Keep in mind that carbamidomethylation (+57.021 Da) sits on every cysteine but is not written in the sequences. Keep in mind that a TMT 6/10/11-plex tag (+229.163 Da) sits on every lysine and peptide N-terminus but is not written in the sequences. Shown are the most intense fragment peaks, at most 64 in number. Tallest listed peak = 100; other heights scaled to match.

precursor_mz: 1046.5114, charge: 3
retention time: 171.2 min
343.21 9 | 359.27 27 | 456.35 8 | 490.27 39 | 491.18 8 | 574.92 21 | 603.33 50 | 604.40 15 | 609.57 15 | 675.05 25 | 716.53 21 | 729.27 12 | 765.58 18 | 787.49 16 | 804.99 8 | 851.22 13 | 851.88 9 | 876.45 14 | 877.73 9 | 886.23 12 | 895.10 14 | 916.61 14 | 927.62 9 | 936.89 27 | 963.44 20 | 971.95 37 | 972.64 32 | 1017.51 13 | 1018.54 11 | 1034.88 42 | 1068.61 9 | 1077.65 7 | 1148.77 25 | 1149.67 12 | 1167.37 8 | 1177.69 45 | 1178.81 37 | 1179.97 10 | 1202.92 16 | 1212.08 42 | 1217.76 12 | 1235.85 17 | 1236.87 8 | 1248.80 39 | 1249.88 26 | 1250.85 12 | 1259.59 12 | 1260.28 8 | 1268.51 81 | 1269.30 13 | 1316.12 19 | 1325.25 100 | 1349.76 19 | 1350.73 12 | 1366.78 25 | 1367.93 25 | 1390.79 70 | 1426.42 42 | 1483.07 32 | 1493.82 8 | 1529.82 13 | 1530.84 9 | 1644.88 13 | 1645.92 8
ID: LLGTDFSNASMYDGSTACTEAILMALR
Match confidence: high, 99%
Molecular formula: C131[13C]4H218N33[15N]O45S3
Cleavages seen: 21 of 26
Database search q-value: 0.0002
Precursor neutral mass: 3136.512 Da
Residues whose order the peaks leave open: G3-F6, A25-R27
Explained peaks:
343.21 → b(1)
359.27 → y(3)
456.35 → b(2)
490.27 → y(4)
491.18 → y(4) 13C
603.33 → y(5)
604.40 → y(5) 13C
716.53 → y(6)
765.58 → b(12)^2+
787.49 → y(7)
804.99 → y(15)^2+
851.88 → b(14)^2+
876.45 → b(6)
886.23 → b(15)-H2O^2+ or y(16)^2+
895.10 → b(15)^2+
916.61 → y(8)
963.44 → b(7)
971.95 → b(17)-H2O^2+
1017.51 → y(9)
1077.65 → b(8)
1148.77 → b(9)
1149.67 → b(9) 13C
1167.37 → b(20)-H2O^2+
1177.69 → y(10)
1178.81 → y(10) 13C
1217.76 → b(10)-H2O
1235.85 → b(10)
1236.87 → b(10) 13C
1248.80 → y(11)
1249.88 → y(11) 13C
1268.51 → b(22)^2+
1349.76 → y(12)
1350.73 → y(12) 13C
1366.78 → b(11)
1367.93 → b(11) 13C
1493.82 → y(14)
1529.82 → b(12)
1530.84 → b(12) 13C
1644.88 → b(13)
1645.92 → b(13) 13C

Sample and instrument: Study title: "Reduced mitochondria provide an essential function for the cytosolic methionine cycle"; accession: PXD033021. Sample origin: Paratrimastix pyriformis. Conditions of this sample: material: cells; tmt channels: differential centrifugation subcellular fractions (LOPIT). Digestion enzyme: trypsin. MS instrument: Orbitrap Fusion | fragmentation: CID. Expect fragment mass errors of up to 0.5 m/z.